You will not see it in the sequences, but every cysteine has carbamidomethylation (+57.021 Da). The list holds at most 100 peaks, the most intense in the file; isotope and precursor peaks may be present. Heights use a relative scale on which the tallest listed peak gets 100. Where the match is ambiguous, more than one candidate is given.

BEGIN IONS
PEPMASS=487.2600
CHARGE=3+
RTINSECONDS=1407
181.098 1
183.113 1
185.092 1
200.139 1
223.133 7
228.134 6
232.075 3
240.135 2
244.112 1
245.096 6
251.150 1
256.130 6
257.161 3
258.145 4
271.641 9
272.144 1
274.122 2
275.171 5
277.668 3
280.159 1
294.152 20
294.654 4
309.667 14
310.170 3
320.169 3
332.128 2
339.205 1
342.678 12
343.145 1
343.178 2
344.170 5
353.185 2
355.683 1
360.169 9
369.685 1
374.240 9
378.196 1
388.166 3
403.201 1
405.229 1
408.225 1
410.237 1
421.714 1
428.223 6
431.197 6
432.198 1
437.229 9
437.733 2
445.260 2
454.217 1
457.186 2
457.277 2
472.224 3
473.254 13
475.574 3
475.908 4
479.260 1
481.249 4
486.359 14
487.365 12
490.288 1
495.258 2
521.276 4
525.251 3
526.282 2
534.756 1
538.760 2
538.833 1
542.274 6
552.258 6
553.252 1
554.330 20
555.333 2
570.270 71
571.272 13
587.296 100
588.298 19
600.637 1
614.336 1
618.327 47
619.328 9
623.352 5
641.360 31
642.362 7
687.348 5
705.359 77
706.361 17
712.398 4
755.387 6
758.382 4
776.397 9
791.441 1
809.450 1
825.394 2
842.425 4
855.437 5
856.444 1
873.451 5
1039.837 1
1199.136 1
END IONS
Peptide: KACLNPASPM[+15.9949]VKK - more likely than not, 80%
Matched peaks: b2 = 200.139; b3 = 360.169; b4 = 473.254; b5 = 587.296; b5++ = 294.152; b6++ = 342.678; b7 = 755.387; b7++ = 378.196; b8 = 842.425; b8++ = 421.714; b2-NH3 = 183.113; b3-NH3 = 343.145; b5-NH3 = 570.270; b7-NH3++ = 369.685; b8-NH3 = 825.394; b10-H2O++ = 534.756; a4 = 445.260; int(PAS) = 256.130; int(SPM[+15.9949]) = 332.128; int(CLN) = 388.166; int(SPM[+15.9949]V) = 431.197; b5++ isotope = 294.654; b6++ isotope = 343.178; int(SPM[+15.9949]V) isotope = 432.198; b5-NH3 isotope = 571.272; b5 isotope = 588.298

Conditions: The sample comes from Homo sapiens. Recorded for this sample: material: exosomes (extracellular vesicles) from AML blasts; clinical group: acute myeloid leukemia; method: LC-MS/MS, Q Exactive. Fragmentation = HCD.